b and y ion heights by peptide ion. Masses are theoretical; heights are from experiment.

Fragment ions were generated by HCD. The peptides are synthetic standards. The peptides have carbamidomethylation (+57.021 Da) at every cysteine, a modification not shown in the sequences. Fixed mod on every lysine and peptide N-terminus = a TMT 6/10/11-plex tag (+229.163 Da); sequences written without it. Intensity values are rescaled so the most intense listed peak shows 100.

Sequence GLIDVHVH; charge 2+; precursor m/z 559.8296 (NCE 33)
m/z 156.077 I 100 y1, m/z 255.145 I 42 y2, m/z 392.204 I 7 y3, m/z 400.276 I 6 b2, m/z 432.761 I 78 b6++, m/z 482.295 I 12 b7++
m/z 491.272 I 15 y4, m/z 513.360 I 6 b3, m/z 628.387 I 74 b4, m/z 727.455 I 82 b5, m/z 864.514 I 58 b6, m/z 963.582 I 27 b7

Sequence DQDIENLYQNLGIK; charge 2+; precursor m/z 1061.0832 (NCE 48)
m/z 345.197 I 47 b1, m/z 376.276 I 26 y1, m/z 473.256 I 15 b2, m/z 489.360 I 5 y2, m/z 546.381 I 10 y3, m/z 588.283 I 100 b3
m/z 659.465 I 3 y4, m/z 701.367 I 13 b4, m/z 773.508 I 1 y5, m/z 830.409 I 16 b5, m/z 944.452 I 18 b6, m/z 1057.536 I 3 b7

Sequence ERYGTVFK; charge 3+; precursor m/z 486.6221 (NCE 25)
m/z 258.161 I 37 b2++, m/z 262.176 I 27 y2++, m/z 311.710 I 9 y3++, m/z 339.692 I 8 b3++, m/z 359.213 I 8 b1, m/z 368.203 I 11 b4++
m/z 376.276 I 53 y1, m/z 418.727 I 22 b5++, m/z 468.261 I 23 b6++, m/z 523.344 I 100 y2, m/z 541.795 I 13 b7++, m/z 550.327 I 7 y7++
m/z 622.413 I 20 y3, m/z 723.460 I 4 y4, m/z 780.482 I 5 y5, m/z 935.515 I 2 b6, m/z 943.545 I 7 y6

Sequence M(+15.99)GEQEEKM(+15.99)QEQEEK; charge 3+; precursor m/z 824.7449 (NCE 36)
m/z 376.276 I 80 y1, m/z 377.206 I 20 b1, m/z 505.318 I 60 y2, m/z 634.361 I 40 y3, m/z 762.419 I 100 y4, m/z 820.371 I 20 b5
m/z 891.462 I 40 y5, m/z 1019.521 I 40 y6, m/z 1048.515 I 40 y13++

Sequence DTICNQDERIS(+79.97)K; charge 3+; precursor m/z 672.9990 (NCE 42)
m/z 345.197 I 84 b1, m/z 376.276 I 72 y1, m/z 446.245 I 100 b2, m/z 543.274 I 7 y2, m/z 559.329 I 83 b3, m/z 681.319 I 22 b9++
m/z 719.360 I 42 b4, m/z 833.402 I 17 b5, m/z 941.502 I 6 y5, m/z 961.461 I 12 b6, m/z 1076.488 I 41 b7, m/z 1205.531 I 8 b8

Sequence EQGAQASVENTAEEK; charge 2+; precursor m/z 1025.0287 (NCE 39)
m/z 359.213 I 100 b1, m/z 376.276 I 97 y1, m/z 487.271 I 57 b2, m/z 505.318 I 70 y2, m/z 544.293 I 53 b3, m/z 615.330 I 64 b4
m/z 634.361 I 40 y3, m/z 705.398 I 36 y4, m/z 743.389 I 82 b5, m/z 806.446 I 26 y5, m/z 814.426 I 51 b6, m/z 901.458 I 47 b7
m/z 920.489 I 31 y6, m/z 1000.526 I 20 b8, m/z 1049.531 I 27 y7, m/z 1129.569 I 24 b9, m/z 1148.600 I 14 y8, m/z 1235.632 I 24 y9
m/z 1243.612 I 14 b10, m/z 1306.669 I 18 y10, m/z 1344.659 I 7 b11, m/z 1415.696 I 7 b12, m/z 1434.727 I 8 y11, m/z 1505.765 I 4 y12
m/z 1544.739 I 7 b13, m/z 1562.786 I 8 y13, m/z 1673.782 I 6 b14, m/z 1690.844 I 3 y14

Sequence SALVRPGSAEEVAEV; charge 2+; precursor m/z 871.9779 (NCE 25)
m/z 247.129 I 3 y2, m/z 317.202 I 3 b1, m/z 318.166 I 3 y3, m/z 388.239 I 3 b2, m/z 501.323 I 3 b3, m/z 599.343 I 7 b10++
m/z 663.864 I 18 b11++, m/z 713.399 I 37 b12++, m/z 748.917 I 42 b13++, m/z 756.493 I 7 b5, m/z 813.438 I 100 b14++, m/z 987.463 I 4 y10
m/z 1143.564 I 2 y11, m/z 1425.790 I 2 b12, m/z 1426.754 I 3 y14, m/z 1496.827 I 2 b13

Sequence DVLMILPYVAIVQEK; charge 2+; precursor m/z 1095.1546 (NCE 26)
m/z 345.197 I 3 b1, m/z 376.276 I 5 y1, m/z 444.266 I 16 b2, m/z 505.318 I 3 y2, m/z 557.350 I 13 b3, m/z 633.377 I 9 y3
m/z 688.390 I 20 b4, m/z 732.445 I 4 y4, m/z 801.474 I 45 b5, m/z 914.558 I 93 b6, m/z 916.567 I 5 y6, m/z 1273.743 I 3 b9
m/z 1275.751 I 100 y9, m/z 1388.835 I 39 y10, m/z 1457.864 I 5 b11, m/z 1501.919 I 12 y11, m/z 1632.960 I 11 y12, m/z 1746.044 I 4 y13

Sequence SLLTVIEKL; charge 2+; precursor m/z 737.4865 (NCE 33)
m/z 317.202 I 94 b1, m/z 430.286 I 100 b2, m/z 489.360 I 63 y2, m/z 543.370 I 65 b3, m/z 618.402 I 34 y3, m/z 644.418 I 34 b4
m/z 671.939 I 49 b8++, m/z 731.486 I 25 y4, m/z 743.486 I 20 b5

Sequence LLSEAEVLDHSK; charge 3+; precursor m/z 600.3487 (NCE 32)
m/z 300.687 I 68 y3++, m/z 343.254 I 10 b1, m/z 358.200 I 31 y4++, m/z 376.276 I 31 y1, m/z 414.742 I 27 y5++, m/z 456.338 I 10 b2
m/z 463.308 I 98 y2, m/z 528.798 I 3 y7++, m/z 543.370 I 6 b3, m/z 564.317 I 6 y8++, m/z 668.869 I 14 b10++, m/z 672.413 I 31 b4
m/z 712.385 I 7 b11++, m/z 715.394 I 59 y4, m/z 728.896 I 6 y11++, m/z 743.450 I 35 b5, m/z 828.478 I 29 y5, m/z 872.493 I 100 b6
m/z 927.546 I 5 y6, m/z 971.561 I 44 b7, m/z 1056.589 I 2 y7, m/z 1084.645 I 11 b8, m/z 1199.672 I 34 b9

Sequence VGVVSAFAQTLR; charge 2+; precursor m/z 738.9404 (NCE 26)
m/z 175.119 I 45 y1, m/z 288.203 I 8 y2, m/z 329.239 I 89 b1, m/z 386.260 I 20 b2, m/z 389.251 I 11 y3, m/z 485.328 I 63 b3
m/z 584.397 I 47 b4, m/z 671.429 I 16 b5, m/z 735.415 I 14 y6, m/z 742.466 I 17 b6, m/z 806.452 I 13 y7, m/z 889.534 I 18 b7
m/z 893.484 I 48 y8, m/z 960.572 I 13 b8, m/z 992.552 I 67 y9, m/z 1088.630 I 19 b9, m/z 1091.621 I 13 y10, m/z 1148.642 I 100 y11
m/z 1189.678 I 14 b10, m/z 1302.762 I 16 b11

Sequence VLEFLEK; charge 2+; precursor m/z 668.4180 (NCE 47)
m/z 329.239 I 100 b1, m/z 376.276 I 47 y1, m/z 442.323 I 41 b2, m/z 505.318 I 26 y2, m/z 571.365 I 78 b3, m/z 618.402 I 16 y3
m/z 718.434 I 28 b4, m/z 765.471 I 12 y4, m/z 831.518 I 6 b5, m/z 894.513 I 6 y5, m/z 960.560 I 4 b6, m/z 1007.597 I 6 y6